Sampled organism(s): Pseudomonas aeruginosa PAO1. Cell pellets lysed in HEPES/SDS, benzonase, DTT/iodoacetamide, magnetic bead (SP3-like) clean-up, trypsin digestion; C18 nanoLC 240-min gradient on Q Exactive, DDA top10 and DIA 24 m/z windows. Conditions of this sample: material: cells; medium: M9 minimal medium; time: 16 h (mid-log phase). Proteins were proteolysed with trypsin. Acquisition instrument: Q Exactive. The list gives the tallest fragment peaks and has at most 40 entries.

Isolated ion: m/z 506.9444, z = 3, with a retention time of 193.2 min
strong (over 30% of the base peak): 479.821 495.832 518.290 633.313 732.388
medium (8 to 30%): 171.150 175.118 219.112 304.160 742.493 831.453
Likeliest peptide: FAGDLLAVVDTLER 99%
Modifications: none; Formula: C68H111N17O22; Calculated mass: 1517.8090 Da; Precursor error: +1.6 ppm; Share of listed intensity explained: 74%; Backbone bonds with an ion: 7 of 13; Protein: Protein GrpE (grpE, Q9HV42); Species: Pseudomonas aeruginosa; Measured neutral mass: 1517.811 Da
Fragment matches: 175.118 y1 | 304.160 y2 | 518.290 y4 | 633.313 y5 | 732.388 y6 | 831.453 y7 | 219.112 b2